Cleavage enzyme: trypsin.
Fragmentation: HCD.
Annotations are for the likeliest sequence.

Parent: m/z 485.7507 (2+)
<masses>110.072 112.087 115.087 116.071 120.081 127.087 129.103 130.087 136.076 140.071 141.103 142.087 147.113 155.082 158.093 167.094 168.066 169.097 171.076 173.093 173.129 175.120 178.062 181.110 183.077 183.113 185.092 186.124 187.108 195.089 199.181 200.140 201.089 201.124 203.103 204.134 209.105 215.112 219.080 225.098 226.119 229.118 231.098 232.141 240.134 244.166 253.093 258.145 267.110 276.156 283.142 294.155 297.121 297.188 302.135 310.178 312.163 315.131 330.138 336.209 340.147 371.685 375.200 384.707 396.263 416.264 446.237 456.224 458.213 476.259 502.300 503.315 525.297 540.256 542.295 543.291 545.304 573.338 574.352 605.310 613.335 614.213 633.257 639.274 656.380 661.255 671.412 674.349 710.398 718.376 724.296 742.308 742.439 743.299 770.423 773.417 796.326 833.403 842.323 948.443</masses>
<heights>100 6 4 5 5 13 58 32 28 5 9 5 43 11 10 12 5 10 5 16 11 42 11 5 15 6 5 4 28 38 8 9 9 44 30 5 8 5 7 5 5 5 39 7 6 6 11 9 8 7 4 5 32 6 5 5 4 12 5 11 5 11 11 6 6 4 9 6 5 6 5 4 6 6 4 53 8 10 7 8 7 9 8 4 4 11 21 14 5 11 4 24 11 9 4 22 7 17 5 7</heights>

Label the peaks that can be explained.
147.113  y1+ +K
375.200  y4+ +GGN
446.237  y5+ +A
543.291  y6+ +P
656.380  y7+ +L
770.423  y8+ +N
201.089  b2+ +EA
315.131  b3+ +N
129.103  y1-H2O+
130.087  y1-NH3+
215.112  y5-NH3++
183.077  b2-H2O+
297.121  b3-H2O+
173.093  a2+

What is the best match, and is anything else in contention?
EANLPAGGNK (confident)

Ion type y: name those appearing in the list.
y1, y4, y5, y6, y7 and y8.

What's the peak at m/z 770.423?
The m/z 770.423 peak is y8+, meaning the last 8 residues (NLPAGGNK), charge 1+.